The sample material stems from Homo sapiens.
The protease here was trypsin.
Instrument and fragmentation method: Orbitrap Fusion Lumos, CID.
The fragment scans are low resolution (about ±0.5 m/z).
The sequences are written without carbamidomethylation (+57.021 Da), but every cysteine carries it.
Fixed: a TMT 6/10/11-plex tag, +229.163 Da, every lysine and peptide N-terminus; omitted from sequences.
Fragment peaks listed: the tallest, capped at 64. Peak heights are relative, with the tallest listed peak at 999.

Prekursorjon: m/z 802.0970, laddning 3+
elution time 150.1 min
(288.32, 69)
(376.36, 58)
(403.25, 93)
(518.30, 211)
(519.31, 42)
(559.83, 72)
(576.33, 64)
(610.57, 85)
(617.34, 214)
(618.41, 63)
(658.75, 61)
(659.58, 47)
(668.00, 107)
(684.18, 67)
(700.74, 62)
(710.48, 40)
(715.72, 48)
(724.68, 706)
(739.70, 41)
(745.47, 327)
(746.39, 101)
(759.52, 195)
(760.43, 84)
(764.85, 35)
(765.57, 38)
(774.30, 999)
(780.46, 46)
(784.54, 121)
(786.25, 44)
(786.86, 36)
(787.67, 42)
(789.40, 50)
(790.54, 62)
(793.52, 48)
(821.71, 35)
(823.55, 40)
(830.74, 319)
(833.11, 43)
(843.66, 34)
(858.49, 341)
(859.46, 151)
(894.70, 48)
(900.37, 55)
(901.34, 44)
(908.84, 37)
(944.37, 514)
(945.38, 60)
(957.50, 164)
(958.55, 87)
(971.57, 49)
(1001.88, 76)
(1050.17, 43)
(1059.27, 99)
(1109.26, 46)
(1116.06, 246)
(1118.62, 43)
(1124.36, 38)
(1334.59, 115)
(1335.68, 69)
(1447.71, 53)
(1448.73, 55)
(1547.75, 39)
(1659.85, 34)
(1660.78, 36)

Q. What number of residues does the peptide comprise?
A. 19 amino acid residues.

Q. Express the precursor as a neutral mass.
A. 2403.269 Da, the result of (m/z minus 1.00728) times 3.

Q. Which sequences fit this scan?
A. ISLDTPDFTDIVLQVDDIR
Probability correct: 99%

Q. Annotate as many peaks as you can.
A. y2 at 288.32, y3 at 403.25, y4 at 518.30, y4 isotope at 519.31, b9^2+ at 610.57, y5 at 617.34, y5 isotope at 618.41, b10^2+ at 668.00, b11^2+ at 724.68, y6 at 745.47, y6 isotope at 746.39, b5 at 759.52, b5 isotope at 760.43, b12^2+ at 774.30, y14^2+ at 823.55, b13^2+ at 830.74, y7 at 858.49, y7 isotope at 859.46, b14^2+ at 894.70, b15^2+ at 944.37, y8 at 957.50, y8 isotope at 958.55, b7 at 971.57, b17-H2O^2+ at 1050.17, b17^2+ at 1059.27, b18^2+ at 1116.06, b8 at 1118.62, b10 at 1334.59, b10 isotope at 1335.68, b11 at 1447.71, b11 isotope at 1448.73, b13 at 1659.85, b13 isotope at 1660.78

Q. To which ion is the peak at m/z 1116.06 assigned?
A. That's b18^2+ at m/z 1116.06, in other words the first 18 residues (ISLDTPDFTDIVLQVDDI), charge 2+.

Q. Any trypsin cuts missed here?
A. No, none.